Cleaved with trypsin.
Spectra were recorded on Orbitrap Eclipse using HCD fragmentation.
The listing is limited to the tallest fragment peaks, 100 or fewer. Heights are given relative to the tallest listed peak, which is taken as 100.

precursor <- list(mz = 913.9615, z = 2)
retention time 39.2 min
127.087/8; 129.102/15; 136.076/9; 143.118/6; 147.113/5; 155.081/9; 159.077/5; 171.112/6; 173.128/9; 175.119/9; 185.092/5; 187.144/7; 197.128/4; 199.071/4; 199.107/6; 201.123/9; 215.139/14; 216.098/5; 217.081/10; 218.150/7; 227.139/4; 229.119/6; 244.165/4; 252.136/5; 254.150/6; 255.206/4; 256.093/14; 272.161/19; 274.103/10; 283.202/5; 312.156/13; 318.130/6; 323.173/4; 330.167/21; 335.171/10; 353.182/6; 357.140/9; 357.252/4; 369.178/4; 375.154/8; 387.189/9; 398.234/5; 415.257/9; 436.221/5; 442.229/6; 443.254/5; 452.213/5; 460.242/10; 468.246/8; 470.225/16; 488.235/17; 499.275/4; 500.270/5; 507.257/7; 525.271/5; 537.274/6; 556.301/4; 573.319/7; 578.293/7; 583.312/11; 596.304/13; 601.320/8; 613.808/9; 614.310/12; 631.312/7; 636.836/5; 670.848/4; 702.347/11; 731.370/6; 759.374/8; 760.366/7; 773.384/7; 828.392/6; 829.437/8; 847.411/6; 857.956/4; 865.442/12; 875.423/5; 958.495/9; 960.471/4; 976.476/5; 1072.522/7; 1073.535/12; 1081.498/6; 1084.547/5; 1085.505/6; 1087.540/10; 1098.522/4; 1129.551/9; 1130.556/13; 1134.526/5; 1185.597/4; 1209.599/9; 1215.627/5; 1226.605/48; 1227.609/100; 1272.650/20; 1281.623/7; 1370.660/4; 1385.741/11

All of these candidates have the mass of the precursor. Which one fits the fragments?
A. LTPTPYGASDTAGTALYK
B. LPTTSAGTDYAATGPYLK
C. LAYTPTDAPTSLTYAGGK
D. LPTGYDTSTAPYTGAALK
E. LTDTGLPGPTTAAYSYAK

Pick E, LTDTGLPGPTTAAYSYAK. How many b and y ions match? 2 for A, 2 for B, 3 for C, 1 for D and 14 for E.

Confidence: confident, 98%
Fragment ions: 1226.605 -> y12, 330.167 -> b3, 272.161 -> internal TGL, 488.235 -> b5, 470.225 -> b5-H2O, 129.102 -> y1-H2O, 256.093 -> internal DTG-H2O, 215.139 -> b2, 312.156 -> b3-H2O, 614.310 -> y12^2 iso1, 583.312 -> b6-H2O, 702.347 -> y6, 274.103 -> internal DTG, 460.242 -> a5, 136.076 -> immonium Y, 613.808 -> y12^2, 387.189 -> internal DTGL, 1129.551 -> y11, 201.123 -> y2-NH3, 375.154 -> internal TDTG, 468.246 -> y4, 601.320 -> b6, 187.144 -> a2, 1072.522 -> y10, 631.312 -> y5, 773.384 -> y7, 218.150 -> y2, 353.182 -> internal PGPT, 254.150 -> internal TGL-H2O, 318.130 -> internal TDT, 442.229 -> internal PTTAA, 147.113 -> y1, 252.136 -> internal PGP, 197.128 -> b2-H2O